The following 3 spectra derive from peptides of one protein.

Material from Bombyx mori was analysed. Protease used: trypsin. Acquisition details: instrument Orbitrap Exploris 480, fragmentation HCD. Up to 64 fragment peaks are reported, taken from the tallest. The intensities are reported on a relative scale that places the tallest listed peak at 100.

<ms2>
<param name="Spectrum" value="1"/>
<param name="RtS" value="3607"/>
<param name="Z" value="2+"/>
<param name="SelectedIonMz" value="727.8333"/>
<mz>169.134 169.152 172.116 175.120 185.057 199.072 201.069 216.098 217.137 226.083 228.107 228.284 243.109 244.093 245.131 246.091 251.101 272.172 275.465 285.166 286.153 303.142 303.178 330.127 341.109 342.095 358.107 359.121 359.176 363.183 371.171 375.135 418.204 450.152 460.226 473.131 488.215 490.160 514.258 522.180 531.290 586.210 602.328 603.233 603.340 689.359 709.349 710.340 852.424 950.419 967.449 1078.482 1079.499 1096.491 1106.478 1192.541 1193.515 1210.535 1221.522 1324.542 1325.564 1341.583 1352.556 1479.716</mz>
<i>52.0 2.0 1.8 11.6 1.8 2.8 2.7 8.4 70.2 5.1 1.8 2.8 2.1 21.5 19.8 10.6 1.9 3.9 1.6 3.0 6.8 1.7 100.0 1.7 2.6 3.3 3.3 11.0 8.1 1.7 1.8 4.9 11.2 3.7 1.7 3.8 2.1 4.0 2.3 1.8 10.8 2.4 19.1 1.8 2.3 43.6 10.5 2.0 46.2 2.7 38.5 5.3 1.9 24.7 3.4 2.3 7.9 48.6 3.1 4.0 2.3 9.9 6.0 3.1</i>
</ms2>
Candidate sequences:
* IMNEDYSALDQR (confidence 99%)
What each peak is: y1 = 175.120; y2 = 303.178; y3 = 418.204; y4 = 531.290; y5 = 602.328; y6 = 689.359; y7 = 852.424; y8 = 967.449; y9 = 1096.491; y10 = 1210.535; y11 = 1341.583; b2 = 245.131; b3 = 359.176; b4 = 488.215; y2-H2O = 285.166; y2-NH3 = 286.153; y4-NH3 = 514.258; y8-NH3 = 950.419; y9-H2O = 1078.482; y10-NH3 = 1193.515; y11-NH3 = 1324.542; a2 = 217.137; a4 = 460.226; int NE-CO = 216.098; int NE-H2O = 226.083; int NE = 244.093; int MN = 246.091; int YS = 251.101; int NED-H2O = 341.109; int NED = 359.121; int MNE = 375.135; int MNED = 490.160; int NEDY = 522.180

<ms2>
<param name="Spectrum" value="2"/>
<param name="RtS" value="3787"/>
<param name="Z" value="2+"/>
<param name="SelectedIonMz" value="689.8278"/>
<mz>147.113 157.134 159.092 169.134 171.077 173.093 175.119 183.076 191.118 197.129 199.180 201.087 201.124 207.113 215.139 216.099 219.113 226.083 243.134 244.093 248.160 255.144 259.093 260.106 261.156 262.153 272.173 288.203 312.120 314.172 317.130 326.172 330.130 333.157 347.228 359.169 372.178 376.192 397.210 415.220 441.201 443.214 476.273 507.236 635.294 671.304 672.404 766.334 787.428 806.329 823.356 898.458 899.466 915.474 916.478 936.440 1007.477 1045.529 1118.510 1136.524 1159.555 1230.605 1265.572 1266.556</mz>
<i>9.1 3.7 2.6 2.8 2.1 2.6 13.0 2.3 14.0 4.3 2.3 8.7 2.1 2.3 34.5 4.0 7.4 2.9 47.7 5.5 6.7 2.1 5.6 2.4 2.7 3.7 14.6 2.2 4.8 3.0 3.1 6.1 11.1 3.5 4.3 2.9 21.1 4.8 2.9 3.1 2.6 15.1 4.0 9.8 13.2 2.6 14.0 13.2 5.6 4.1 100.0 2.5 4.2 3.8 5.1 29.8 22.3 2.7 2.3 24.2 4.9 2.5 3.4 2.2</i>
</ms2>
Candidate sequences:
* LEEAIGMQMNSR (confidence 99%)
What each peak is: y1 = 175.119; y2 = 262.153; y3 = 376.192; y4 = 507.236; y5 = 635.294; y6 = 766.334; y7 = 823.356; y8 = 936.440; y9 = 1007.477; y10 = 1136.524; y11 = 1265.572; b2 = 243.134; b3 = 372.178; b4 = 443.214; y3-NH3 = 359.169; y7-NH3 = 806.329; y10-H2O = 1118.510; a2 = 215.139; a4 = 415.220; int EA-CO = 173.093; int EA-H2O = 183.076; int EA = 201.087; int EE = 259.093; int MQ = 260.106; int EEA-H2O = 312.120; int EAI = 314.172; int GMQ = 317.130; int EEA = 330.130
Further peaks fit a co-eluting peptide: FANEQDPVEVTK, 2+, precursor 688.84. Ions: y1 = 147.113; b2 = 219.113; y2 = 248.160; b3 = 333.157; y3 = 347.228; y4 = 476.273; y8 = 915.474

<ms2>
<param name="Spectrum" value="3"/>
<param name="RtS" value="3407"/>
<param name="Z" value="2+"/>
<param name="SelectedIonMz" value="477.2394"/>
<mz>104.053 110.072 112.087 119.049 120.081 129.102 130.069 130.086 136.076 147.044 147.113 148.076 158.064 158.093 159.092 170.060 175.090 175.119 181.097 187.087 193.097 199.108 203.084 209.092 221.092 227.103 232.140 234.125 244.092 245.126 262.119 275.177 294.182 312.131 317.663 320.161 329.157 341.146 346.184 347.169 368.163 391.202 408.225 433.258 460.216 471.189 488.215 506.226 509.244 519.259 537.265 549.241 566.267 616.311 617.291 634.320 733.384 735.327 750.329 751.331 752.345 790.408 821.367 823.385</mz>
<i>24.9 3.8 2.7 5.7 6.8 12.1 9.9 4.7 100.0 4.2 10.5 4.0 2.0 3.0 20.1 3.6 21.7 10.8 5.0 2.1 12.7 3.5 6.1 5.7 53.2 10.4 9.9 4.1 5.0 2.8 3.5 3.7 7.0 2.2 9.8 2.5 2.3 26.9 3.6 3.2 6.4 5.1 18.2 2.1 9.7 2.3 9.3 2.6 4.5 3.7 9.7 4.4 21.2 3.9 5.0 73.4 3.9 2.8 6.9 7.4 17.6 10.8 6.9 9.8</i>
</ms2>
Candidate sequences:
* YGVPENFK (confidence 99%)
What each peak is: y1 = 147.113; y2 = 294.182; y3 = 408.225; y4 = 537.265; y5 = 634.320; y5++ = 317.663; y6 = 733.384; y7 = 790.408; b2 = 221.092; b3 = 320.161; y1-H2O = 129.102; y1-NH3 = 130.086; y3-NH3 = 391.202; y4-H2O = 519.259; y5-H2O = 616.311; y5-NH3 = 617.291; b2-H2O = 203.084; a2 = 193.097; int PE-CO = 199.108; int PE-H2O = 209.092; int PE = 227.103; int NF-CO = 234.125; int EN = 244.092; int NF = 262.119; int PEN = 341.146; int PENF = 488.215; imm. F = 120.081; imm. Y = 136.076

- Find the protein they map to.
  Carboxylesterase type B domain-containing protein (A0A8R2ALI7).

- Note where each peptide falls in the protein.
  YGVPENFK (50-57), LEEAIGMQMNSR (273-284), IMNEDYSALDQR (346-357).

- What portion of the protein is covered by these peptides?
  In residues: 32 of 535, or 6%.